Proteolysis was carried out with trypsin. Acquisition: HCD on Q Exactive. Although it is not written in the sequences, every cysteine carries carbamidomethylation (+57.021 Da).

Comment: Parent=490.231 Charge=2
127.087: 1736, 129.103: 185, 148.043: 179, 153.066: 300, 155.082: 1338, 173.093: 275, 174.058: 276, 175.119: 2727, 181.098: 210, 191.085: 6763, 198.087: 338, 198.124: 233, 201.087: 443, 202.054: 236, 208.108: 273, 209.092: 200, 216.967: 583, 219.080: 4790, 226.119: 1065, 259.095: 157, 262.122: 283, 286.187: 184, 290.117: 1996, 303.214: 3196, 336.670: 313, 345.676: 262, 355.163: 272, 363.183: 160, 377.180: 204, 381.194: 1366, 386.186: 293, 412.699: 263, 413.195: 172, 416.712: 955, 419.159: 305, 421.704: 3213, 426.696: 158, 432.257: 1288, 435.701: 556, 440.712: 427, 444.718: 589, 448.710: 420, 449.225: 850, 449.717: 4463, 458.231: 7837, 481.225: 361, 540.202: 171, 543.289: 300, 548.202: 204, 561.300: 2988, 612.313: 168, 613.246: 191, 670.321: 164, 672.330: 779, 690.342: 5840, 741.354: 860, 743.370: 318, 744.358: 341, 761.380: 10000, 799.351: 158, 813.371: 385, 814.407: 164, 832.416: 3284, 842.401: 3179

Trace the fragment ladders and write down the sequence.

The precursor ion (m/z 490.231, charge 2+) has a neutral mass of 978.447 Da.

The y-ion series, read from the C-terminus, with a start of 19.018 (water plus a proton):
y1 175.119: +156.101 = R
y2 303.214: +128.095 = K
y3 432.257: +129.043 = E
y4 561.300: +129.043 = E
y5 690.342: +129.042 = E
y6 761.380: +71.038 = A
y7 832.416: +71.036 = A
The gap from the last y ion to the whole peptide (MH+) is 147.04, which corresponds to M(+15.99)

We read the b series from the N-terminus, starting from a proton (1.007):
b2 219.080: +218.073 = a gap consistent with A + M(+15.99), or M + S
b3 290.117: +71.037 = A
b4 419.159: +129.042 = E
b5 548.202: +129.043 = E
How far from the last b ion to MH+ minus water? 413.24 = an unread stretch

The spectrum matches M(ox)AAEEEKR, whose calculated mass is 978.444 Da.

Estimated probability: 0.99
Assignments: 155.082 = b(2)-CH4SO | 173.093 = AE-CO internal | 175.119 = y(1) | 191.085 = a(2) | 201.087 = AE internal | 219.080 = b(2) | 226.119 = b(3)-CH4SO | 259.095 = EE internal | 262.122 = a(3) | 286.187 = y(2)-NH3 | 290.117 = b(3) | 303.214 = y(2) | 336.670 = y(5)-H2O 2+ | 345.676 = y(5) 2+ | 355.163 = b(4)-CH4SO | 381.194 = y(6) 2+ | 416.712 = y(7) 2+ | 419.159 = b(4) | 432.257 = y(3) | 458.231 = precursor-CH4SO 2+ | 481.225 = precursor-H2O 2+ | 543.289 = y(4)-H2O | 548.202 = b(5) | 561.300 = y(4) | 613.246 = b(6)-CH4SO | 672.330 = y(5)-H2O | 690.342 = y(5) | 743.370 = y(6)-H2O | 744.358 = y(6)-NH3 | 761.380 = y(6) | 814.407 = y(7)-H2O | 832.416 = y(7)